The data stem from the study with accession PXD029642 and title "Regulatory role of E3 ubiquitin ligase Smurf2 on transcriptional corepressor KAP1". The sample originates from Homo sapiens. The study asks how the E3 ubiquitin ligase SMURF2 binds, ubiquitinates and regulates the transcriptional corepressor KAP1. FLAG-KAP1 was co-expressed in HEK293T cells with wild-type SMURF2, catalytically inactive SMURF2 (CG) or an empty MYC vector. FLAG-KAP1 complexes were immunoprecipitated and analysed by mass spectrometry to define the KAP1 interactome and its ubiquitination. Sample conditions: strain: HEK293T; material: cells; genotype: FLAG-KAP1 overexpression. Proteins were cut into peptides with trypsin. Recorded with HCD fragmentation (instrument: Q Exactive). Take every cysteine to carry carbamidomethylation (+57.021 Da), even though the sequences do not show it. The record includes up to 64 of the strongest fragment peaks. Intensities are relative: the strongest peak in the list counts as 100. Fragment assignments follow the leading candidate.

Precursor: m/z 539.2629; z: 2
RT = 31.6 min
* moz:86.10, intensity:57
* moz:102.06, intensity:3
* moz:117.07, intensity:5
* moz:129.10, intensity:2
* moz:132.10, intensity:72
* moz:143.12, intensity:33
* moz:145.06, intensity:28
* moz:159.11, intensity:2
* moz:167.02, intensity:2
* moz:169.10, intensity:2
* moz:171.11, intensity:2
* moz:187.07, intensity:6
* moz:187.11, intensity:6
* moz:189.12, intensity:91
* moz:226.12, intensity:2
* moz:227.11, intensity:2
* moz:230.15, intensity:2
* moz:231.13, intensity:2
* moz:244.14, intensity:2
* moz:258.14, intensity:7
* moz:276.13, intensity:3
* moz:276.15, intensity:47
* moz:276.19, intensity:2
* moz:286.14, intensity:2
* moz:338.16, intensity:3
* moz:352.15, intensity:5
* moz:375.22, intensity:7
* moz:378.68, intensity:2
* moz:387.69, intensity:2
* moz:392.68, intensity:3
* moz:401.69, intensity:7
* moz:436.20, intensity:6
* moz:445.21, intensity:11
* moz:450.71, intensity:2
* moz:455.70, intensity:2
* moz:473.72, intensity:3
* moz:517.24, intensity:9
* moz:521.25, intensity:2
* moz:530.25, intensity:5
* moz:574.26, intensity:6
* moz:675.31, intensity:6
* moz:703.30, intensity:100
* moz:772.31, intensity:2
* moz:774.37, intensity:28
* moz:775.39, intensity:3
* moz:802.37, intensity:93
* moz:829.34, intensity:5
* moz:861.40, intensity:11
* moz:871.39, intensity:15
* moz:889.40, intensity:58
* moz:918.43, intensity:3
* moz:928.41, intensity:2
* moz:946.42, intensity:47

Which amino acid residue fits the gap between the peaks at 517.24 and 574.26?
Gap: 57.02 | Match: glycine (G) | Residue mass: 57.02

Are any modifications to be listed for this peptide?
The answer is no.

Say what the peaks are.
y1 +L = 132.10; y2 +G = 189.12; y3 +S = 276.15; y4 +V = 375.22; b2 +SR = 244.14; b5 +SGE = 517.24; b6 +G = 574.26; b7 +E = 703.30; b7++ = 352.15; b8 +V = 802.37; b8++ = 401.69; b9 +S = 889.40; b9++ = 445.21; b10 +G = 946.42; b10++ = 473.72; y2-H2O = 171.11; y3-H2O = 258.14; b2-NH3 = 227.11; b8-H2O++ = 392.68; b9-H2O = 871.39; b9-H2O++ = 436.20; b10-H2O = 928.41; a7 = 675.31; a8 = 774.37; a9 = 861.40; a10 = 918.43; precursor-H2O++ = 530.25; int(SG-CO) = 117.07; int(SG) = 145.06; int(VS-CO) = 159.11; int(VS-H2O) = 169.10; int(GE) = 187.07; int(VS) = 187.11; int(GEV) = 286.14; imm(L/I) = 86.10; imm(E) = 102.06

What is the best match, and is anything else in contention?
SRSGEGEVSGL [99%]

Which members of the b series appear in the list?
b2, b5, b6, b7, b8, b9 and b10.

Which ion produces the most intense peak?
Peak m/z 703.30 -> b7: the first 7 residues (SRSGEGE), charge 1+.

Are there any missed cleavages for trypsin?
1 missed, following R2.